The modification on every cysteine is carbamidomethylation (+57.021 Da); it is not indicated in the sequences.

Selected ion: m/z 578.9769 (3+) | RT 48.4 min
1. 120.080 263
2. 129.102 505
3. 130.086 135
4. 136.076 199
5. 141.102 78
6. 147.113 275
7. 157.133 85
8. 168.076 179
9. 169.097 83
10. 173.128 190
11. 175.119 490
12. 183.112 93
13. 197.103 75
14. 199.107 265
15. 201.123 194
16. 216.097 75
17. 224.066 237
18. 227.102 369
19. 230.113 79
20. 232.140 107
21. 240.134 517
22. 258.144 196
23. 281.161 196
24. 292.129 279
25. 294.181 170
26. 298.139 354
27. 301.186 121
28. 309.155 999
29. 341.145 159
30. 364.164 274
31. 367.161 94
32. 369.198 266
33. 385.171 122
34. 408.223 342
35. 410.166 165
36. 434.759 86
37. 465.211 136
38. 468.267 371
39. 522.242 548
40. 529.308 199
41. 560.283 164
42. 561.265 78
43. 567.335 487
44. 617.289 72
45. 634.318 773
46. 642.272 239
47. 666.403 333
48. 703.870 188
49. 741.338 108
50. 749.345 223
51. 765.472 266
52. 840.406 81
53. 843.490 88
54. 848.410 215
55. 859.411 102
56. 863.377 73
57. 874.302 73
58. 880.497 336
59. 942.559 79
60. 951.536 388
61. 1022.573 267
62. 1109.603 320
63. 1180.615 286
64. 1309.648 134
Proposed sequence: LSGAPQ[Deamidated]ASAADVVVVHGR
Confidence: very strong, 99%
Mods: deamidation on Q6
Formula: C74H123N23O25
Calculated mass: 1733.9060 Da
Intensity explained: 40%
From protein: 3-ketoacyl-CoA thiolase, peroxisomal (ACAA1, P09110)
Protein positions: 27-44
Organism: Homo sapiens
Order not shown by the fragments: L1-S2, P5-A7
Identified fragments: 175.119 y1, 232.140 y2, 369.198 y3, 468.267 y4, 567.335 y5, 666.403 y6, 765.472 y7, 880.497 y8, 951.536 y9, 1022.573 y10, 1109.603 y11, 703.870 y14++, 201.123 b2, 258.144 b3, 183.112 b2-H2O, 240.134 b3-H2O, 408.223 b5-H2O, 173.128 a2, 216.097 internal SGA, 230.113 internal ASA, 298.139 internal APQ[Deamidated], 385.171 internal PQ[Deamidated]AS

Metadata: The analysed material came from Homo sapiens. Experimental condition: clinical group: histologically normal; time: fetal; material: liver; extract: basic reversed-phase peptide fractionation; method: basic reversed-phase fractionation, LTQ Orbitrap Elite; fraction: 18. Method used for fragmentation: HCD.